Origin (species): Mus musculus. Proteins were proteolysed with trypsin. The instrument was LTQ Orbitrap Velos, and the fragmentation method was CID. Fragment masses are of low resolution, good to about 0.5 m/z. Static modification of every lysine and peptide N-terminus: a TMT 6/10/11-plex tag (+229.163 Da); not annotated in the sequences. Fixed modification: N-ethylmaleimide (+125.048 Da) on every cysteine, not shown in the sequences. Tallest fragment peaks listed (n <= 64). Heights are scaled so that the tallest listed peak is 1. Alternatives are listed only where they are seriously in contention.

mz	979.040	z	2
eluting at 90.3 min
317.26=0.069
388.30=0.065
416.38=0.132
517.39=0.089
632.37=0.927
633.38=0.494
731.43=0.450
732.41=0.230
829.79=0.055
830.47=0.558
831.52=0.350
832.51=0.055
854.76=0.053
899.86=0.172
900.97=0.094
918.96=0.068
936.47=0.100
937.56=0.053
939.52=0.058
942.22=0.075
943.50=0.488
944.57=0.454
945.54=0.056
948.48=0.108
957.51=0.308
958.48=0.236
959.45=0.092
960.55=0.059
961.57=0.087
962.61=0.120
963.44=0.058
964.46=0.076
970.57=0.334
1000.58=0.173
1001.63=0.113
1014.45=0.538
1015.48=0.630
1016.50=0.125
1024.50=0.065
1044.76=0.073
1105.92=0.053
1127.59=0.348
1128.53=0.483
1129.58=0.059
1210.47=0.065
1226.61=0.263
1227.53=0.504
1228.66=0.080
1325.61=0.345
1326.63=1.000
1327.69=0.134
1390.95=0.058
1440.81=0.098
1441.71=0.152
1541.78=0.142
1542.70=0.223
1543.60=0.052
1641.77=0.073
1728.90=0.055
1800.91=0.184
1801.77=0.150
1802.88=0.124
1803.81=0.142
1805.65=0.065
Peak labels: 317.26 -> b1; 388.30 -> a2; 416.38 -> b2; 517.39 -> b3; 632.37 -> b4; 633.38 -> b4 13C; 731.43 -> b5; 732.41 -> b5 13C; 830.47 -> b6; 831.52 -> b6 13C; 939.52 -> y8-H2O; 943.50 -> b7; 957.51 -> y8; 958.48 -> y8 13C; 1000.58 -> b8; 1001.63 -> b8 13C; 1014.45 -> y9; 1127.59 -> y10; 1226.61 -> y11; 1325.61 -> y12; 1440.81 -> y13; 1541.78 -> y14
Candidate: SVTDVVIGPLCTSVGR 99%
Molecular formula: C82[13C]4H146N21[15N]O27S | Share of listed intensity explained: 49% | Bond coverage: 8 of 15 | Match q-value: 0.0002 | Source protein: Caveolin-2 (Cav2, Q9WVC3) | Residues: 135-150 | Order not fixed by the main ion series: P9-R16